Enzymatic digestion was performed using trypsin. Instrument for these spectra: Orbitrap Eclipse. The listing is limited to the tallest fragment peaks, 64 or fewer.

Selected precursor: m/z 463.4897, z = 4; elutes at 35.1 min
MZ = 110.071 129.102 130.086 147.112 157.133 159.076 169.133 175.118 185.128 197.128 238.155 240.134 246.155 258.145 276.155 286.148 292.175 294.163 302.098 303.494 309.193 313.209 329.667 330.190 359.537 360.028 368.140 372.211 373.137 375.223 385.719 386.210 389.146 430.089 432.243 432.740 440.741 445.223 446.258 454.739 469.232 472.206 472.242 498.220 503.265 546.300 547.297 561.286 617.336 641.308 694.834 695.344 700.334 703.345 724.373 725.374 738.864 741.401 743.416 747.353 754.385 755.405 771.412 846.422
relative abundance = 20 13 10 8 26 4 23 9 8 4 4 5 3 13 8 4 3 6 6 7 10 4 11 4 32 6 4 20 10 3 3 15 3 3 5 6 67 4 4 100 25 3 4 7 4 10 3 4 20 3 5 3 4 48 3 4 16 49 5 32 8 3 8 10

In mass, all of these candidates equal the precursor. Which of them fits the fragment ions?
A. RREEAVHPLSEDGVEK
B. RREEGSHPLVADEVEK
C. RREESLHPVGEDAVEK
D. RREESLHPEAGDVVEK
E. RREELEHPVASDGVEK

C; RREESLHPVGEDAVEK.

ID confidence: 0.99
Fragment assignments:
y1 147.112
y2 276.155
y3 375.223
y4 446.258
y5 561.286
y7 747.353
y8 846.422
y9(2+) 472.242
b2 313.209
b4(2+) 286.148
b5(2+) 329.667
b6 771.412
b6(2+) 386.210
b7(2+) 454.739
b7(3+) 303.494
b8(2+) 503.265
b12(2+) 703.345
b12(3+) 469.232
b13(2+) 738.864
y1-H2O 129.102
y1-NH3 130.086
y2-H2O 258.145
b5-NH3 641.308
b6-NH3 754.385
b12-NH3(2+) 694.834
a6 743.416
PV-CO internal 169.133
PV internal 197.128
GED internal 302.098
GEDA internal 373.137
PVGED internal 498.220
H immonium 110.071